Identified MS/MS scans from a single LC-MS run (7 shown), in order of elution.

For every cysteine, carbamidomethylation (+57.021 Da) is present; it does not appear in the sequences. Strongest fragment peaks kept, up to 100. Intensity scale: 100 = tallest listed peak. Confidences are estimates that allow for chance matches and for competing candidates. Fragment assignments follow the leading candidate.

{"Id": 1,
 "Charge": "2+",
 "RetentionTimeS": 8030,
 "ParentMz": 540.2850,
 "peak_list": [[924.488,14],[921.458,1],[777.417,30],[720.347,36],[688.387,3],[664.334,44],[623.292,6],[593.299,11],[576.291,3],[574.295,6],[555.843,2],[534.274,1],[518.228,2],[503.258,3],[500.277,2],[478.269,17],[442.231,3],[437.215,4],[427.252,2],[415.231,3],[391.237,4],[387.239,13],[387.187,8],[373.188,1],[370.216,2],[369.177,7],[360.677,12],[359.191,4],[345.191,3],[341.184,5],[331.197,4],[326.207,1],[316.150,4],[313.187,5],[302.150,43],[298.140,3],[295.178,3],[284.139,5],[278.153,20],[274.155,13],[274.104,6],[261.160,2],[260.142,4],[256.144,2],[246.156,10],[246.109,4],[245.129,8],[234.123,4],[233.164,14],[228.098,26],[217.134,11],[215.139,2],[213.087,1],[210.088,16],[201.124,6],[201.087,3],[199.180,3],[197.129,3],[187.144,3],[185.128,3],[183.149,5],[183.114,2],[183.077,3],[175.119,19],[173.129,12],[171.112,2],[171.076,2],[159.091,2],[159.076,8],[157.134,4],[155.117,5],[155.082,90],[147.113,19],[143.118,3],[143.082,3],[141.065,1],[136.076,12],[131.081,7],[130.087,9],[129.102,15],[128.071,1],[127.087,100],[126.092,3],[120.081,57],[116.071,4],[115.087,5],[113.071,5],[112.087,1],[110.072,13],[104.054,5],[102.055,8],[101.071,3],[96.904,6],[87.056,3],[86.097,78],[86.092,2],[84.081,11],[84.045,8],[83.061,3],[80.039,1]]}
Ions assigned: a2 127.087 | b2 155.082 | immonium L/I 86.097 | immonium F 120.081 | y6 664.334 | b3 302.150 | y7 777.417 | y2 278.153 | y1 147.113 | y4 478.269 | y1-H2O 129.102 | y8 924.488 | internal-FI-CO 233.164 | a4 387.239 | a3 274.155 | internal-SL-CO 173.129 | internal-PF-CO 217.134 | immonium K-NH3 84.081 | y5 593.299 | y1-NH3 130.087 | internal-IADS 387.187 | internal-PF 245.129 | internal-SL 201.124 | internal-ADS 274.104 | b3-H2O 284.139 | immonium M 104.054 | y2-H2O 260.142 | internal-DSL 316.150 | y3 391.237 | internal-IA-CO 157.134 | internal-DSL-H2O 298.140 | b4 415.231 | internal-IA 185.128 | internal-FI 261.160 | internal-SL-H2O 183.114
Matches:
  GPFIADSLMK selected as M+1, 99%
Calculated mass: 1077.5529 Da; Bond coverage: 8 of 9

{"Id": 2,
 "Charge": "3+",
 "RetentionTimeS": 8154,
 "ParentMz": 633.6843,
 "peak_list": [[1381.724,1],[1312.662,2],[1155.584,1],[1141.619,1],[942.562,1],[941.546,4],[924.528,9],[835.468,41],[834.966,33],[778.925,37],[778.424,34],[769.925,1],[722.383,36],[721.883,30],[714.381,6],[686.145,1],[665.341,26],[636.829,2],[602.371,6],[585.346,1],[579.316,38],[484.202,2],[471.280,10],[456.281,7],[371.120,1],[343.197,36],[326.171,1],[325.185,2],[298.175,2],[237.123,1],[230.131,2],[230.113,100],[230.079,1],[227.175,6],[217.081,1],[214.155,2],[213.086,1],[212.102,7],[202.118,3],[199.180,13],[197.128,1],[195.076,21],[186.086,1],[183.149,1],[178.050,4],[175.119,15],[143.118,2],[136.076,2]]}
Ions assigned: b2 230.113 | y15++ isotope 835.468 | y10++ 579.316 | y14++ isotope 778.925 | b3 343.197 | y13++ isotope 722.383 | y14++ 778.424 | y15++ 834.966 | y13++ 721.883 | y12++ 665.341 | y1 175.119 | internal-II-CO 199.180 | y8++ 471.280 | y8-NH3 924.528 | b4 456.281 | b2-H2O 212.102 | y5 602.371 | internal-II 227.175 | y6-NH3 714.381 | y8 941.546 | a2 202.118 | y11++ 636.829 | b3-H2O 325.185 | b3-NH3 326.171 | y5-NH3 585.346 | b2-NH3 213.086 | internal-SE 217.081
Matches:
  TQIILGDSEPIESALRR selected as M+1, 99%
Calculated mass: 1897.0269 Da; Bond coverage: 9 of 16

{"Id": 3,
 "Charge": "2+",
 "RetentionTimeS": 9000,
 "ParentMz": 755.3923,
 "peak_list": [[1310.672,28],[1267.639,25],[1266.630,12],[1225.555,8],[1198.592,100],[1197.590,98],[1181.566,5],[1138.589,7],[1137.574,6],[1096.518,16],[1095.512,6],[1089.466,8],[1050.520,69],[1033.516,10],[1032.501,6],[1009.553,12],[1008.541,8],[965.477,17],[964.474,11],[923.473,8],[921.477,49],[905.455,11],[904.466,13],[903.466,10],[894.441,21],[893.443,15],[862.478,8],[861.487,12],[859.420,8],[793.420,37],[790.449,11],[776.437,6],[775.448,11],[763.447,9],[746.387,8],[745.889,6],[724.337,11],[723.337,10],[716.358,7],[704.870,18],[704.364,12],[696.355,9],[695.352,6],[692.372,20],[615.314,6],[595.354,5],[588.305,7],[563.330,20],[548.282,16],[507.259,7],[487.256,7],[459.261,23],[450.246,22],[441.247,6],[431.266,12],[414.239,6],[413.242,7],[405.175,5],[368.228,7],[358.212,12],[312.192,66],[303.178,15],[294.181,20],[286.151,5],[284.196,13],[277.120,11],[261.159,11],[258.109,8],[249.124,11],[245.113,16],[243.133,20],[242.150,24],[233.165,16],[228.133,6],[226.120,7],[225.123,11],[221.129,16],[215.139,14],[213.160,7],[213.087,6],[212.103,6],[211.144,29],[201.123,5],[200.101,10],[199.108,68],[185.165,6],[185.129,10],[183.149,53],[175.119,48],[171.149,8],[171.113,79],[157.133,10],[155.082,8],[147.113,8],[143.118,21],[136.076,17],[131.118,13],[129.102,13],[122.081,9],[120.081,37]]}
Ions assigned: y9 isotope 1198.592 | y9 1197.590 | a2 171.113 | y8 1050.520 | b2 199.108 | b3 312.192 | internal-PI-CO 183.149 | y7 921.477 | y1 175.119 | y6 793.420 | immonium F 120.081 | internal-PI 211.144 | y10 1310.672 | b4 459.261 | y3 450.246 | b3-H2O 294.181 | y4 563.330 | internal-EL 243.133 | y5 692.372 | y11++ isotope 704.870 | internal-IF-CO 233.165 | y2 303.178 | internal-EL-CO 215.139 | a3 284.196 | y7-H2O isotope 904.466 | y11++ 704.364 | internal-PIF 358.212 | a4 431.266 | internal-IF 261.159 | internal-FE 277.120 | internal-FE-CO 249.124 | internal-EL-H2O 225.123 | y7-H2O 903.466 | internal-EQ 258.109 | p-H2O++ isotope 746.387 | b6 716.358 | b5 588.305 | internal-PIFE 487.256 | y8-H2O 1032.501 | p-H2O++ 745.889 | internal-PIFEQ 615.314 | b4-H2O 441.247 | y2-NH3 286.151 | internal-FEQ 405.175
Matches:
  TPIFEQTELFQR selected as M+1, 99%
Calculated mass: 1507.7671 Da; Bond coverage: 11 of 11

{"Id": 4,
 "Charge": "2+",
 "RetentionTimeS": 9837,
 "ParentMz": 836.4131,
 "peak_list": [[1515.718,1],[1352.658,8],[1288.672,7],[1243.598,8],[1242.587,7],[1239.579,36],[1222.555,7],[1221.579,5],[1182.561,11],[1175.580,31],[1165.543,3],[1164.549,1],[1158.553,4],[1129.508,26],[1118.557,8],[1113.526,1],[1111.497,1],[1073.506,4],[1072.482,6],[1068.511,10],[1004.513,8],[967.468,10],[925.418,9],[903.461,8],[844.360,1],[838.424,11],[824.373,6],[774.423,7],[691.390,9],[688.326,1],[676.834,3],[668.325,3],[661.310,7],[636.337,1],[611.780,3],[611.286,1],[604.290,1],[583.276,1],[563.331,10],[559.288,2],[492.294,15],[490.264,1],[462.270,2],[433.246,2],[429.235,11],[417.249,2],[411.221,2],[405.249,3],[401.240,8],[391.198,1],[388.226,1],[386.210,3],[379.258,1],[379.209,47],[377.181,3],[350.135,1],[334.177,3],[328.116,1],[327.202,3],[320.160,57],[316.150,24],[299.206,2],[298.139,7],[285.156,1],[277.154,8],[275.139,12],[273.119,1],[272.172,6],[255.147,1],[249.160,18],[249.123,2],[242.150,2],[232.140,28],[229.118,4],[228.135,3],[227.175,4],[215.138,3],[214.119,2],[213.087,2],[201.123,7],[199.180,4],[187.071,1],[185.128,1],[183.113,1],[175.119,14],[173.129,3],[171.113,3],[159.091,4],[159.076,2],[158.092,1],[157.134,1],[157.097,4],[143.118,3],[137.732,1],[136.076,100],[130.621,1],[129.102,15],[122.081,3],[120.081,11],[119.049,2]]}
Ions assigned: immonium Y 136.076 | y10 1129.508 | b3 316.150 | y1 175.119 | b4 429.235 | immonium F 120.081 | y8 925.418 | a4 401.240 | y11 isotope 1243.598 | y11 1242.587 | b2 201.123 | b3-H2O 298.139 | y6 661.310 | y2 272.172 | y9 1072.482 | y7 824.373 | a2 173.129 | b4-H2O 411.221 | y1-NH3 158.092 | y5 604.290 | y10-H2O 1111.497 | b2-H2O 183.113 | y2-NH3 255.147
Matches:
  LSDLIGFTYGSMNPR selected as M+1, 99%
Calculated mass: 1669.8134 Da; Bond coverage: 11 of 14

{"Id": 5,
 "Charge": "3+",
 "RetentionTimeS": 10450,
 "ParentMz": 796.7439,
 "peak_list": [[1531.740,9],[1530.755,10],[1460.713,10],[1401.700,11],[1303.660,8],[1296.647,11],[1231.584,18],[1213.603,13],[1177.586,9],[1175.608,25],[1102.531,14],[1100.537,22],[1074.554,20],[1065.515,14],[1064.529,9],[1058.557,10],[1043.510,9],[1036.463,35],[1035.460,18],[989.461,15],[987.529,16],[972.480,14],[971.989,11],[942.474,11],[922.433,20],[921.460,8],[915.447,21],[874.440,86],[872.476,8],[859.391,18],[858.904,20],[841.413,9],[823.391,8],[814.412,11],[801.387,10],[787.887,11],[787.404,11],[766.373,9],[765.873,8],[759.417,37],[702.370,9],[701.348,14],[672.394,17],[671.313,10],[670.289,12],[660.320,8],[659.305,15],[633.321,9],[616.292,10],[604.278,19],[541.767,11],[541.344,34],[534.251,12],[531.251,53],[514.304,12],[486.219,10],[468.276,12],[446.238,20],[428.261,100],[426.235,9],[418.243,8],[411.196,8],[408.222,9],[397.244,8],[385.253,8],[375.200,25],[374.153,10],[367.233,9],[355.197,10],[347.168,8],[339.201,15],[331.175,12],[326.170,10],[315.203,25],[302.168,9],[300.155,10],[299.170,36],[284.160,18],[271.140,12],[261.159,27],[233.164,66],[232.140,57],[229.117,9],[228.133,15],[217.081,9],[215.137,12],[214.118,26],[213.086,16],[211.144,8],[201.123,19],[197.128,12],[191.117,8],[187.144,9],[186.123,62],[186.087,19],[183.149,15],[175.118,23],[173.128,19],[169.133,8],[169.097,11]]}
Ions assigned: y8 874.440 | a2 233.164 | y2 232.140 | y5 531.251 | internal-LNA 299.170 | b2 261.159 | b3 375.200 | y1 175.118 | y17++ 915.447 | b4 446.238 | y16++ 858.904 | y11 1231.584 | y9 989.461 | y6 659.305 | y10 1102.531 | y13++ 701.348 | y7 787.404 | y13 1401.700 | y18++ 971.989 | y11++ 616.292 | internal-IDA 300.155 | y14 1530.755 | y15++ 801.387 | y14++ isotope 766.373 | y20++ 1064.529 | y3 347.168 | a4 418.243 | y14++ 765.873
Matches:
  FLNALIDAEGIELDSKQPSN(deam)GR, 99%
Calculated mass: 2387.1969 Da; Bond coverage: 18 of 21

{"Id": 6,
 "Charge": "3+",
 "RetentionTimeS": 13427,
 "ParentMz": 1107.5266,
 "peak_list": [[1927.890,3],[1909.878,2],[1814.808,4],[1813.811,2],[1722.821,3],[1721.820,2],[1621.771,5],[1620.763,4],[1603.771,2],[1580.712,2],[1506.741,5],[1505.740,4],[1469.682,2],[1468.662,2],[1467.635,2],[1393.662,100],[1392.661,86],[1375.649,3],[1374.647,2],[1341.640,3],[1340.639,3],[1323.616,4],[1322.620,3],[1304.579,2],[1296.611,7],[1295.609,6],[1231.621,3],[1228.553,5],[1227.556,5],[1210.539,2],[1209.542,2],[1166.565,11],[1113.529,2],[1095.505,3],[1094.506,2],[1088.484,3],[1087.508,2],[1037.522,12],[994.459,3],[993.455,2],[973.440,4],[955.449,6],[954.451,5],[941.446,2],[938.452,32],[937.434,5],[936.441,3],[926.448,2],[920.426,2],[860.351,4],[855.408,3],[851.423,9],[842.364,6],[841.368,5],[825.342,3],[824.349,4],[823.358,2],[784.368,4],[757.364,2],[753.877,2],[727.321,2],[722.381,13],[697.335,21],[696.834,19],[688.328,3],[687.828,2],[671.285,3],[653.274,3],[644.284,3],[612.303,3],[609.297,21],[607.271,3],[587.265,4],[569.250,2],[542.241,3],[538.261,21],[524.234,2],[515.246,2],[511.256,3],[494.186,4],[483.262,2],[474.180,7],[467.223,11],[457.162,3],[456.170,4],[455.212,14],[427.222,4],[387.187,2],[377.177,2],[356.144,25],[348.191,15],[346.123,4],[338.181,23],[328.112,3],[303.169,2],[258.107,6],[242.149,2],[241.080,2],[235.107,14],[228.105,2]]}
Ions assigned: y8 938.452 | y2 338.181 | y4 538.261 | y5 609.297 | b3 348.191 | internal-IPED 455.212 | b2 235.107 | y6 722.381 | y9 1037.522 | y3 467.223 | y7 851.423 | b8 isotope 955.449 | b8-NH3 937.434 | b7 841.368 | b8 954.451 | y14 isotope 1621.771 | b11 isotope 1228.553 | b11 1227.556 | internal-YTND 494.186 | y14 1620.763 | b7-NH3 824.349 | b12-NH3 1323.616 | b12 isotope 1341.640 | y15 isotope 1722.821 | b12 1340.639 | b4 511.256 | b10-NH3 1095.505 | b5 612.303 | b8-H2O 936.441 | b12-H2O 1322.620 | y15 1721.820 | b11-H2O isotope 1210.539 | b14-NH3 1580.712 | a4 483.262 | b10-H2O 1094.506 | b11-H2O 1209.542 | b7-H2O 823.358 | internal-DLGT 387.187
Matches:
  AYIYTNDLGTDIQETEIPEDVSELAAEYR selected as M+2, 95%
Calculated mass: 3317.5463 Da; Bond coverage: 18 of 28

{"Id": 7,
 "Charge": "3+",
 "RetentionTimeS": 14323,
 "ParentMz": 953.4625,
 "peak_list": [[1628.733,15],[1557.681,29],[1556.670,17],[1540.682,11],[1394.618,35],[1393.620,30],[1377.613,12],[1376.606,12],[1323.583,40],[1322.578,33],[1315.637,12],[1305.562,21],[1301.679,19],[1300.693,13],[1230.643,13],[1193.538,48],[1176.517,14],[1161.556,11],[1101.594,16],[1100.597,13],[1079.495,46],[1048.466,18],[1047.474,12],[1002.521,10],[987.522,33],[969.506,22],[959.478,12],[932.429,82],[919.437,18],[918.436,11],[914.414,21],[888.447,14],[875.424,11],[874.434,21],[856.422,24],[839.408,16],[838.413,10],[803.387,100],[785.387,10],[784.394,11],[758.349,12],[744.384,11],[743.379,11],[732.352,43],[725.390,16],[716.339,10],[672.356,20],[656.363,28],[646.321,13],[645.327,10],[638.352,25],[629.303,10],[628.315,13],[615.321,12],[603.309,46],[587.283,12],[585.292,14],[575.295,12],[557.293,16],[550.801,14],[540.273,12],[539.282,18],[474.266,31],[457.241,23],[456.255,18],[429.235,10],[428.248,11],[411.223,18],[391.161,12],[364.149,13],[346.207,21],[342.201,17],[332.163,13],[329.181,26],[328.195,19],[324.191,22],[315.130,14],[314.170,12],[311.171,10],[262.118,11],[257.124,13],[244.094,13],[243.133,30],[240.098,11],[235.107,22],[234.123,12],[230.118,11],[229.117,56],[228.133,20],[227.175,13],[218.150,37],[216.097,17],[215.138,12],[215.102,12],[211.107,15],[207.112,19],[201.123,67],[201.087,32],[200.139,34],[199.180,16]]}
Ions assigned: y7 803.387 | y8 932.429 | a2 201.123 | b2 229.117 | y10 1193.538 | y9 1079.495 | y5 603.309 | y6 732.352 | y11 isotope 1323.583 | y2 218.150 | y12 isotope 1394.618 | y2-H2O 200.139 | y11 1322.578 | b9 987.522 | internal-EA 201.087 | y4 474.266 | internal-LE 243.133 | y12 1393.620 | y13 isotope 1557.681 | b6 656.363 | y3-NH3 329.181 | b6-H2O 638.352 | b8-H2O 856.422 | y4-NH3 457.241 | internal-AY 235.107 | b9-H2O 969.506 | b3-H2O 324.191 | y11-NH3 1305.562 | y3 346.207 | b8 874.434 | y8-H2O 914.414 | internal-QV 228.133 | y3-H2O 328.195 | internal-AY-CO 207.112 | b5-H2O 539.282 | y4-H2O 456.255 | b4-H2O 411.223 | internal-SQ 216.097 | y13 1556.670 | b3 342.201 | b7-H2O 725.390 | b5 557.293 | b10 isotope 1101.594 | internal-LL-CO 199.180 | b2-H2O 211.107 | y10-NH3 1176.517 | internal-AEN 315.130 | y5-H2O 585.292 | internal-EAY 364.149 | b10 1100.597 | internal-LL 227.175 | internal-EN 244.094 | internal-QQ 257.124 | b12 1300.693 | internal-SML 332.163 | y12-NH3 isotope 1377.613 | internal-LE-CO 215.138 | internal-LEA 314.170 | internal-ENF 391.161 | y12-NH3 1376.606 | internal-NF-CO 234.123 | internal-VLSQ 428.248 | internal-NF 262.118 | b2 isotope 230.118 | b4 429.235 | y7-H2O 785.387
Matches:
  EVLSQVSMLLEAYAENFEAEEQQAK selected as M+2, 99%
Calculated mass: 2855.3535 Da; Bond coverage: 20 of 24

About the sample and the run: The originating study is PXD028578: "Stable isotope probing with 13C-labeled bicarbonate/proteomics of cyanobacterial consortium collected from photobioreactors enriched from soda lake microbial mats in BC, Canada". The sample: organism: cyanobacterial consortium (Candidatus Phormidium alkaliphilum with heterotrophic bacteria); material: cell pellet; treatment: 13C-bicarbonate (2% 13C); setting: stirred photobioreactor, 16:8 h light:dark. Proteolysis was carried out with trypsin. The fragmentation method was HCD, and the measurements were made on Q Exactive.